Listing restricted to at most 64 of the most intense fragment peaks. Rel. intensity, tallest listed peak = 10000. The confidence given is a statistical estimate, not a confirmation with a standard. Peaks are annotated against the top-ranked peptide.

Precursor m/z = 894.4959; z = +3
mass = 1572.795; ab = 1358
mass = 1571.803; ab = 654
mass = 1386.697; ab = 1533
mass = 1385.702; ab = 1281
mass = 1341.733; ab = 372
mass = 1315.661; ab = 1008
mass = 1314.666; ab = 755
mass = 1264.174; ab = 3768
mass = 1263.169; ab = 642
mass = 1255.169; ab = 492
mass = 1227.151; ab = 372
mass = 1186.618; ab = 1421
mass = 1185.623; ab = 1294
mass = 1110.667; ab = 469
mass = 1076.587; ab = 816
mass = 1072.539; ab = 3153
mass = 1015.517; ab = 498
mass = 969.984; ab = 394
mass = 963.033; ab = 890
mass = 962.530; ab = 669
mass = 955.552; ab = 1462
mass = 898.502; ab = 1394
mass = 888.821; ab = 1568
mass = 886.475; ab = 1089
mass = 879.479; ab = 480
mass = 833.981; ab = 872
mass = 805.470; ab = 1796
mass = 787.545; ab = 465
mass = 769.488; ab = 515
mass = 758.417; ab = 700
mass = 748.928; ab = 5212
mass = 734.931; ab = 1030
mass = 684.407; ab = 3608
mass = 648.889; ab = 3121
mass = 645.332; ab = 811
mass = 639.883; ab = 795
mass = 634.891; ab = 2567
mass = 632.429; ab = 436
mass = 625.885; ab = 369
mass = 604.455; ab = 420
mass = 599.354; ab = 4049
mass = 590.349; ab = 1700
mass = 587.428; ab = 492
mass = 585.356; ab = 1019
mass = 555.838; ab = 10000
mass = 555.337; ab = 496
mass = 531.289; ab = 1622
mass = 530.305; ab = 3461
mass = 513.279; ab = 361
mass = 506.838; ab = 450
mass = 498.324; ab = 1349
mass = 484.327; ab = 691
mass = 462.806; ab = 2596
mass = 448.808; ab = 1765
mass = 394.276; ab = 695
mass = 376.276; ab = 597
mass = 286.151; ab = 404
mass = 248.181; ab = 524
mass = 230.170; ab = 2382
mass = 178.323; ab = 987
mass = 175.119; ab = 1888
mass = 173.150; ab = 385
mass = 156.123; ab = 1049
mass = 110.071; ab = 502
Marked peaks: y1 +R 175.119; y4 +NLQ 530.305; y5 +D 645.332; y6 +I 758.417; y7 +Q 886.475; y8 +E 1015.517; y9 +G 1072.539; y10 +L 1185.623; y11 +E 1314.666; y12 +A 1385.702; y14 +SV 1571.803; b1 +[TMT6plex]-K[TMT6plex] 587.428; b2 +K[Lactyl] 787.545; b2^2+ 394.276; b3^2+ +H 462.806; b4^2+ +A 498.324; b5 +D 1110.667; b5^2+ 555.838; b6^2+ +S 599.354; b7^2+ +V 648.889; b8^2+ +A 684.407; b9^2+ +E 748.928; b10^2+ +L 805.470; b11^2+ +G 833.981; b12^2+ +E 898.502; b13^2+ +Q 962.530; b15^2+ +ID 1076.587; y2-NH3 286.151; y4-NH3 513.279; b6-H2O^2+ 590.349; b7-H2O^2+ 639.883; prec-NH3^3+ 888.821; Imm-H 110.071; cleaved tag 230.170; b13^2+ 13C 963.033; y10 13C 1186.618; y11 13C 1315.661; y12 13C 1386.697
Top candidate: [TMT6plex]-K[TMT6plex]K[Lactyl]HADSVAELGEQIDNLQR - 0.75

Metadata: The origin of the sample is Mus musculus. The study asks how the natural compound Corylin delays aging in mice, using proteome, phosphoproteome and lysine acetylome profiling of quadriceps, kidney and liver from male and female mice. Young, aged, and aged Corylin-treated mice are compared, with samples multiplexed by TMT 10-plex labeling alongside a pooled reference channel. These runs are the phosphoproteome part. Conditions of this sample: strain: C57BL/6J; material: quadriceps muscle; extract: TiO2 phosphopeptide enrichment (acetyl-lysine flow-through); sex: male; mixed groups: young, aged, aged + Corylin, pooled reference. The proteins were cleaved with trypsin. Recorded on Orbitrap Fusion Lumos.